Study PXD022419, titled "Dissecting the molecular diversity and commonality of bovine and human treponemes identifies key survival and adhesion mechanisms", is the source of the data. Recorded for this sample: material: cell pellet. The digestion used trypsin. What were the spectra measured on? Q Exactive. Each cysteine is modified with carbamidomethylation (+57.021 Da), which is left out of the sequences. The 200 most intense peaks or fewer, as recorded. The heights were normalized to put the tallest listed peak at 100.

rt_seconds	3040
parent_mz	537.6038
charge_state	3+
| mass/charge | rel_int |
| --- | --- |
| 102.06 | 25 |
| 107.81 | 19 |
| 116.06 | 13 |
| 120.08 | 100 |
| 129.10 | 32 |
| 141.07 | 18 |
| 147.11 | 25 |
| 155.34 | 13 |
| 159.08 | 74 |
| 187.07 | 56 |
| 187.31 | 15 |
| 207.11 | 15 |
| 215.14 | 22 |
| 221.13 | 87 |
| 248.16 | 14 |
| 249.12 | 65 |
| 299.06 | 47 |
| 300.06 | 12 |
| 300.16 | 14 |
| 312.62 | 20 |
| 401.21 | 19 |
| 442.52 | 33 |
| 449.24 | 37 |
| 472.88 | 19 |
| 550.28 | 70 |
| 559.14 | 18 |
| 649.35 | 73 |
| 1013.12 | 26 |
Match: GEITFEDAVVTNSTK
Est. probability: 99%
Modifications: none; Formula: C69H111N17O27; Mass error: +3.7 ppm; Matched intensity: 73%; Bond coverage: 8 of 14; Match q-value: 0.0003; Order not fixed by the main ion series: G1-E2, F5-V9, N12-S13
Peak identities:
120.08 → imm. F
221.13 → int TF-CO
159.08 → a2
649.35 → y6
550.28 → y5
249.12 → int TF
187.07 → b2
449.24 → y4
129.10 → y1-H2O
102.06 → imm. E
147.11 → y1
215.14 → int IT
401.21 → b4
300.16 → b3
248.16 → y2